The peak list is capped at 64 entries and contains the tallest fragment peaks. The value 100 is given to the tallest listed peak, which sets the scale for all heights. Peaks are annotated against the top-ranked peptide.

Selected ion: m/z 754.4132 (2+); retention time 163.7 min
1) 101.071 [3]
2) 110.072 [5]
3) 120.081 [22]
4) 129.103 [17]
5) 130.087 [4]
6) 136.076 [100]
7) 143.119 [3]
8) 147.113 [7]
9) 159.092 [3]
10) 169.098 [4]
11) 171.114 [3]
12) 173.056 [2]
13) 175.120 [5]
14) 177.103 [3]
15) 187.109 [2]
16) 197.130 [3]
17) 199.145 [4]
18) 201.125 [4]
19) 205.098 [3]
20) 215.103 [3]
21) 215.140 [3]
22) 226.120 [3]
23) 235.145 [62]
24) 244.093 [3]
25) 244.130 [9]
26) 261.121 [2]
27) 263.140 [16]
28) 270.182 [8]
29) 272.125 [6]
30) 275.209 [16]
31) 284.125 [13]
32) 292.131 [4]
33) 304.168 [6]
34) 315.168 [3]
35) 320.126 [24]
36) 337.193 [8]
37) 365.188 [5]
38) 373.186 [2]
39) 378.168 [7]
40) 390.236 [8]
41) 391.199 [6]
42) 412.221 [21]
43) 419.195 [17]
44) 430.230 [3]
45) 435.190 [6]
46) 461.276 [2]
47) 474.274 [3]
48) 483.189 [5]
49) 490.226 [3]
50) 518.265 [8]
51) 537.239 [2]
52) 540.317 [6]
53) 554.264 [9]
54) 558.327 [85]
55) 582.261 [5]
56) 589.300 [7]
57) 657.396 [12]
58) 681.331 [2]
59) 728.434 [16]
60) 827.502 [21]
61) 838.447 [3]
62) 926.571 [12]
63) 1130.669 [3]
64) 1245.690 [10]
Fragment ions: [(136.076, "imm Y"), (558.327, "y_5+"), (235.145, "a_2+"), (320.126, "int DGF"), (120.081, "imm F"), (412.221, "int PADK"), (827.502, "y_8+"), (419.195, "int VDGF"), (129.103, "y_1-H2O+"), (728.434, "y_7+"), (275.209, "y_2+"), (263.140, "b_2+"), (284.125, "int PAD"), (926.571, "y_9+"), (657.396, "y_6+"), (1245.690, "y_12+"), (244.130, "int DK"), (554.264, "a_5+"), (390.236, "y_3+"), (270.182, "int VVA"), (378.168, "b_3+"), (147.113, "y_1+"), (272.125, "int VDG"), (540.317, "y_5-H2O+"), (304.168, "int GFV"), (435.190, "b_4+"), (582.261, "b_5+"), (199.145, "int VV"), (169.098, "int PA"), (130.087, "y_1-NH3+"), (171.114, "int VA"), (197.130, "int VP"), (177.103, "int GF-CO"), (215.103, "int VD"), (1130.669, "y_11+"), (143.119, "int VA-CO"), (205.098, "int GF"), (315.168, "int ADK"), (461.276, "y_4+"), (187.109, "int VD-CO"), (173.056, "int DG"), (681.331, "b_6+")]
Ranked matches:
1) YVDGFVVAVPADKK [99%]
Molecular formula: C71H110N16O20
Error: +2.4 ppm
Intensity explained: 87%
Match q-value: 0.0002

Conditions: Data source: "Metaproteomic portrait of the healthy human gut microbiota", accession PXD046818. Re-analysis of ten public label-free fecal metaproteomics datasets from healthy adults across several countries, aiming to define core and variable gut microbial functions and taxon contributions to metabolic pathways. Results are rank-based or averaged across datasets because preparation and analytical methods differ. Sample conditions: organism: human gut metagenome; material: feces; clinical group: healthy. For digestion, trypsin was used. Spectra were acquired by HCD fragmentation; the instrument was orbitrap.